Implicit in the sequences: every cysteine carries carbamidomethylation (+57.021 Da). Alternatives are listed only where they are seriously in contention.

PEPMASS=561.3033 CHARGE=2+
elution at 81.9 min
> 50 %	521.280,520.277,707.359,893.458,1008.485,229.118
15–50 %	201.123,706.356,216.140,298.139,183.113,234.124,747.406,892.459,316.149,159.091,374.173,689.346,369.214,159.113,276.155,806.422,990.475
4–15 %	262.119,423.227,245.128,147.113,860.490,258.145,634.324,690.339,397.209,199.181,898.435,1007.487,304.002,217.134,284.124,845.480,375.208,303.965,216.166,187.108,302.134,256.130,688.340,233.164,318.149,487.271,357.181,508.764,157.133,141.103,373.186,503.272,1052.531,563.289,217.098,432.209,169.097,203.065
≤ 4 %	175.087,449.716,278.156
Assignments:
| m/z | ion |
|---|---|
| 147.113 | y1 |
| 278.156 | y2 |
| 563.289 | y5 |
| 634.324 | y6 |
| 747.406 | y7 |
| 860.490 | y8 |
| 262.119 | b2 |
| 375.208 | b3 |
| 234.124 | a2 |
Candidates:
#1 NFILAADVMK	good
Modifications: none; Mass error: -2.7 ppm; Backbone bonds with an ion: 6 of 9; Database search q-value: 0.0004; Protein match: Cleavage and polyadenylation specificity factor subunit 1 (CPSF1, Q10569); Organism: Bos taurus
Another precursor seems to contribute: IDSVWPFEK (2+), giving b2 229.118, y2 276.155, b3 316.149, y3 423.227, y4 520.277, y5 706.356, y7 892.459, y8 1007.487

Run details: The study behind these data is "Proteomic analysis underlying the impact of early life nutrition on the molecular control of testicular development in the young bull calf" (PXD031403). The sample derives from Bos taurus. Peptides were generated by digestion with trypsin. Setup: Q Exactive, HCD.